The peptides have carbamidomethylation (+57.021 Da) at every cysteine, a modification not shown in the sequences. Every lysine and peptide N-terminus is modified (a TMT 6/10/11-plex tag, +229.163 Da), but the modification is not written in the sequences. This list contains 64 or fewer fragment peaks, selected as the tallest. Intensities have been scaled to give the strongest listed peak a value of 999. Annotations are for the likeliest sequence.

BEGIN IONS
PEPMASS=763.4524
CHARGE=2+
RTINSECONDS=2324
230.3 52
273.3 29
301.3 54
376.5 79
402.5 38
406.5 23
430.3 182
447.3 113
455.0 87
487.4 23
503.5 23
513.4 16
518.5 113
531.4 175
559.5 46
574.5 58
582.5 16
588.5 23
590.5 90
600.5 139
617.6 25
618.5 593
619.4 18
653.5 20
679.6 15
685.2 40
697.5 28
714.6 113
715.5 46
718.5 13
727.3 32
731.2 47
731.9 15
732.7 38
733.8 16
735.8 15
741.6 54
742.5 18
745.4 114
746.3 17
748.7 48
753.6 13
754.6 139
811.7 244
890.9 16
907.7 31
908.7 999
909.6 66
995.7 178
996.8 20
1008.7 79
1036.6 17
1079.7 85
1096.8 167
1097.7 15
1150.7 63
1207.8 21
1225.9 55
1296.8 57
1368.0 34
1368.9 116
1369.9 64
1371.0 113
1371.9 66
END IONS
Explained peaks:
| m/z | ion |
|---|---|
| 376.5 | y1 |
| 447.3 | y2 |
| 518.5 | y3 |
| 617.6 | y4 |
| 714.6 | y5 |
| 811.7 | y6 |
| 406.5 | y6^2 |
| 908.7 | y7 |
| 455.0 | y7^2 |
| 995.7 | y8 |
| 1096.8 | y9 |
| 1225.9 | y10 |
| 301.3 | b1 |
| 430.3 | b2 |
| 531.4 | b3 |
| 618.5 | b4 |
| 715.5 | b5 |
| 909.6 | b7 |
| 1008.7 | b8 |
| 1079.7 | b9 |
| 1150.7 | b10 |
| 1207.8 | y10-H2O |
| 513.4 | b3-H2O |
| 273.3 | a1 |
| 402.5 | a2 |
| 503.5 | a3 |
| 590.5 | a4 |
| 600.5 | y4-NH3 or b4-H2O |
| 754.6 | prec-H2O^2 |
| 619.4 | b4 isotope |
| 996.8 | y8 isotope |
| 1097.7 | y9 isotope |
Hits:
1) AETSPPPVAAK	firm
Mods: only the fixed ones; Formula: C63[13C]8H118N14[15N]2O20; Monoisotopic mass: 1524.8917 Da; Precursor error: -1.0 ppm; Share of listed intensity explained: 76%; Bonds covered: 10 of 10; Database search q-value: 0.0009; Species: Mus musculus

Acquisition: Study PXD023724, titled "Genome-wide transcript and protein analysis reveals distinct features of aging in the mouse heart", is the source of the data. Biological source: Mus musculus. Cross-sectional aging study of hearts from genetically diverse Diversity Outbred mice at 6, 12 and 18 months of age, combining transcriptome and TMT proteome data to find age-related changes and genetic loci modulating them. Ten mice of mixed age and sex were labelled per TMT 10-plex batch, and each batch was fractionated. Experimental condition: strain: Diversity Outbred; material: heart; mixed in run: 10 mice of ages 6, 12 and 18 months, both sexes. Protein digestion was performed with trypsin. Spectra were recorded on Orbitrap Fusion using CID fragmentation. Fragment tolerance: 0.5 m/z.